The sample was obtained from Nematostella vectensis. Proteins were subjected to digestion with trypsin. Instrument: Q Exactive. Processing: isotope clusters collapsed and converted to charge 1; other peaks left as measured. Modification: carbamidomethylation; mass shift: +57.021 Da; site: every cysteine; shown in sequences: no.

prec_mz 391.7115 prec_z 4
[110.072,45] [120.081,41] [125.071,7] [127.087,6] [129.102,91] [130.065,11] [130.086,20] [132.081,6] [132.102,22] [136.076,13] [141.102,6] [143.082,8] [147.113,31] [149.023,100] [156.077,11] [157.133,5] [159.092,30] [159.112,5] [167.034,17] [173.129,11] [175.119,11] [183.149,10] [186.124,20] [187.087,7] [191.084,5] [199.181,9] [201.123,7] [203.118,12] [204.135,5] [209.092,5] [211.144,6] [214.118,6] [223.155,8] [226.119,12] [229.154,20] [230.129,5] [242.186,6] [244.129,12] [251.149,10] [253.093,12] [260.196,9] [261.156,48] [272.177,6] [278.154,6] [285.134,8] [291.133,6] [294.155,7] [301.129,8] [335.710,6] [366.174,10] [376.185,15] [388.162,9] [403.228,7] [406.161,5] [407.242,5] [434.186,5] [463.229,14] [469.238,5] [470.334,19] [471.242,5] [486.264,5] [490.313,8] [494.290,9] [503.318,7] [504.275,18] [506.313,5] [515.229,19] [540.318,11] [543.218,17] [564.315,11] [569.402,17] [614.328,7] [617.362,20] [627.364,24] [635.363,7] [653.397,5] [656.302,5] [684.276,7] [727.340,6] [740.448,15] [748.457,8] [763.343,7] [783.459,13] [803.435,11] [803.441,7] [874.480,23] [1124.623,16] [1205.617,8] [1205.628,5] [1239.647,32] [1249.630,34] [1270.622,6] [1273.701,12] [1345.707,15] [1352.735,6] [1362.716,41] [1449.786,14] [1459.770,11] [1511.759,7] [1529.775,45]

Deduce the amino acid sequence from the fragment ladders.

Neutral precursor mass: 1562.817 Da, from m/z 391.7115 at charge 4+.

y ladder, starting at 19.018 for water plus a proton, read from the C-terminus:
y1 147.113: +128.095 = K
y2 261.156: +114.043 = N
y3 376.185: +115.029 = D
y4 504.275: +128.090 = K
y5 617.362: +113.087 = L/I
y6 803.441: +186.079 = W
y7 874.480: +71.039 = A
y9 1124.623: +250.143 = possibly H + L/I
y10 1239.647: +115.024 = D
y11 1352.735: +113.088 = L/I
y12 1449.786: +97.051 = P
Whole peptide (MH+) minus the last y ion: 114.04 = N

These singly charged ions give only part of the sequence: NPLD(250.143 Da)AWLKDNK. L is written for L/I.

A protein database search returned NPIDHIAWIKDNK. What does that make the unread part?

250.143 Da is HI, whose residues add up to 250.143.
The peptide's calculated mass is 1562.821 Da.

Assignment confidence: 0.99
Peak assignments:
- 110.07: imm. H
- 129.10: y1-H2O
- 130.09: y1-NH3
- 147.11: y1
- 159.09: imm. W
- 244.13: y2-NH3
- 261.16: y2
- 366.17: internal IDH
- 376.19: y3
- 463.23: internal PIDH
- 486.26: y4-H2O
- 494.29: y8^2+
- 504.28: y4
- 617.36: y5
- 803.44: y6
- 874.48: y7
- 1124.62: y9
- 1239.65: y10
- 1352.74: y11
- 1449.79: y12